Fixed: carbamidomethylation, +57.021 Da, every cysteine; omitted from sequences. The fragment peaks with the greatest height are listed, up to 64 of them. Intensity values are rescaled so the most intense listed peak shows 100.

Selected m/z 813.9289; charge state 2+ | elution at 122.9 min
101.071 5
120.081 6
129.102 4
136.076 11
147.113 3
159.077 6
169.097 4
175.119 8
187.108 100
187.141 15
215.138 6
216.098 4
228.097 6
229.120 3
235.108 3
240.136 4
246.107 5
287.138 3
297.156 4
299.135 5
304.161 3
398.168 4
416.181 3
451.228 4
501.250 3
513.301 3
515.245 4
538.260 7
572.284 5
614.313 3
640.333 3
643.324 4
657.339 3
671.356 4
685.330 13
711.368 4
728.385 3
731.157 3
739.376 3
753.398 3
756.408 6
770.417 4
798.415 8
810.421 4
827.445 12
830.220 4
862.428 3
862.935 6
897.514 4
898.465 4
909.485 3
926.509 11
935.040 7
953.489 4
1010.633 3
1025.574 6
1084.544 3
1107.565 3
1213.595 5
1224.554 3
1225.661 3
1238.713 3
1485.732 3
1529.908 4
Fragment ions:
- y_2, 187.108
- b_5, 501.250
- b_6, 572.284
- b_7, 643.324
- b_8, 756.408
- b_9, 827.445
- b_10, 926.509
- b_11, 1025.574
- b_13, 1225.661
- y_2-H2O, 169.097
- y_3-H2O, 297.156
- b_8-NH3, 739.376
- b_9-NH3, 810.421
- b_10-NH3, 909.485
- a_2, 129.102
- int. AS, 159.077
- int. SQ, 216.098
- int. VE, 229.120
- int. ASQ, 287.138
- Imm-Q, 101.071
Candidate peptides:
- GVVNMAALAVVEASQPA (99%)
Modified residues: none; Formula: C70H119N19O23S; Share of listed intensity explained: 48%; Bond coverage: 9 of 16; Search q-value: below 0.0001; Order not shown by the fragments: G1-M5, E12-A13, S14-Q15, P16-A17

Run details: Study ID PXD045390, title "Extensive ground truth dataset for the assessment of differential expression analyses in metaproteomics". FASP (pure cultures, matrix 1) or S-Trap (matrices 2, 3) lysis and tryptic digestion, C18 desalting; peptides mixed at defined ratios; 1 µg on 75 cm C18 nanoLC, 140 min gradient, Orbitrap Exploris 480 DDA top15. The proteins had been digested by trypsin. The instrument was Orbitrap Exploris 480, and the fragmentation method was HCD.